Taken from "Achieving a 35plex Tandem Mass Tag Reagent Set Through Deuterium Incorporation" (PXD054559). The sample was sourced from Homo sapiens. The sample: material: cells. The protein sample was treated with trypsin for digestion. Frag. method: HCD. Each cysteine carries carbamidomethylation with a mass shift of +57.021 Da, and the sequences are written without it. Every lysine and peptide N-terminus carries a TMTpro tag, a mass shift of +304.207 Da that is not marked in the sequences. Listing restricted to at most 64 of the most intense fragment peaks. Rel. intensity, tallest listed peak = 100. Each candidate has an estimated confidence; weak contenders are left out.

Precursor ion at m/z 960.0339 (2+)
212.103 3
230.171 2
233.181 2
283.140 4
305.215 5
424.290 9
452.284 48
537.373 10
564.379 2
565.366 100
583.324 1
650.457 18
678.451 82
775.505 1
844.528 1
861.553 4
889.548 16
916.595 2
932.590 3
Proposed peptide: FMITGGNLQDSK
Confidence in the match: 60%
Other possibilities: none of these 40%
Neutral mass: 1918.053 Da
Peak assignments: tag ion (305.215), a1 (424.290), b1 (452.284), b2 (583.324)